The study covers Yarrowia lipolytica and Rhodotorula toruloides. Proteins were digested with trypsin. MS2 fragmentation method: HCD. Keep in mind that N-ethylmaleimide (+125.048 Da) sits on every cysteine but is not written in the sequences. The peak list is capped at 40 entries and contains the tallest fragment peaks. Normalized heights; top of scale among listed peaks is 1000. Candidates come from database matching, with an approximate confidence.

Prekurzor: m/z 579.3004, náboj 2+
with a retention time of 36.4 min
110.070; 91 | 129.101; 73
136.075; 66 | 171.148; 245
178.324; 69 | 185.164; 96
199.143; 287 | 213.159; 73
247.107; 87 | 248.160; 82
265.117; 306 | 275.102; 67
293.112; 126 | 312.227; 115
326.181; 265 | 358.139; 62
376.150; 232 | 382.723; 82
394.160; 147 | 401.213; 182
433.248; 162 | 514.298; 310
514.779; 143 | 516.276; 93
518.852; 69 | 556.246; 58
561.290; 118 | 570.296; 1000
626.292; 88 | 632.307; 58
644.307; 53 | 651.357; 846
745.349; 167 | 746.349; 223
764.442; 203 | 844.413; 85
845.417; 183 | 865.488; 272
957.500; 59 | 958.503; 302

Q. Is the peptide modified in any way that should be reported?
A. Yes. The peptide carries the following: oxidation on H7.

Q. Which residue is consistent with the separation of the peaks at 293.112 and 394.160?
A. The two peaks differ by 101.048; this matches threonine (T), residue mass 101.048.

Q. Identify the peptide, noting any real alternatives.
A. EYTIHLH[Oxidation]TK
Posterior probability: 0.85

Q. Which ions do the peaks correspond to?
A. 248.160 is y2, 401.213 is y3, 514.298 is y4, 651.357 is y5, 326.181 is y5^2, 764.442 is y6, 382.723 is y6^2, 865.488 is y7, 433.248 is y7^2, 514.779 is y8^2, 293.112 is b2, 394.160 is b3, 644.307 is b5, 129.101 is y1-18, 275.102 is b2-18, 376.150 is b3-18, 626.292 is b5-18, 265.117 is a2, 570.296 is precursor-18^2, 110.070 is Imm-H, 136.075 is Imm-Y